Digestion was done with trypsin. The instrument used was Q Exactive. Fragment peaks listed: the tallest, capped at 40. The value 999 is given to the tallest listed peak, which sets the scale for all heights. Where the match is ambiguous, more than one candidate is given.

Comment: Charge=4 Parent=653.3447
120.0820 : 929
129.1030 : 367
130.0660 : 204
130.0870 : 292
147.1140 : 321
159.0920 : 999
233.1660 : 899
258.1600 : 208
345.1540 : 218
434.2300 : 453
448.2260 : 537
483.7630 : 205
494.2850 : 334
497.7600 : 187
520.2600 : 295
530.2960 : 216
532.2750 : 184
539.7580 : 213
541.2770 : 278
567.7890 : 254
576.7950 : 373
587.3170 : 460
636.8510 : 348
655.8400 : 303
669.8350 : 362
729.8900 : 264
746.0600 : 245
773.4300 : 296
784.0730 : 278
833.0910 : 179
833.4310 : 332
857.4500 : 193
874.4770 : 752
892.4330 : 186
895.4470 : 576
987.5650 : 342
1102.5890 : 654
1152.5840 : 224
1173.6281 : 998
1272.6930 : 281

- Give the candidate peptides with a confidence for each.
  LFDERPHVSAWVADITSRPSAQK
How sure: 99%
Also possible: nothing close

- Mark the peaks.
  120.08 immonium F; 129.10 y1-H2O; 130.09 y1-NH3; 147.11 y1; 159.09 immonium W; 233.17 a2; 345.15 int(SAW); 448.23 b7++; 494.29 y9++; 497.76 b8++; 530.30 y5; 532.28 b9-H2O++; 541.28 b9++; 567.79 b10-H2O++; 576.80 b10++; 587.32 y11++; 636.85 y12++; 669.84 b11++; 729.89 y13++; 773.43 y7; 784.07 y21+++; 833.09 y22+++; 833.43 y22+++ isotope; 857.45 y8-NH3; 874.48 y8; 895.45 b7; 987.57 y9; 1102.59 y10; 1152.58 b10; 1173.63 y11; 1272.69 y12

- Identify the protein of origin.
  Glutathione S-transferase F6 (GSTF6, P42760), residues 184 to 206.

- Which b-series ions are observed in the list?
  b7, b8, b9, b10 and b11.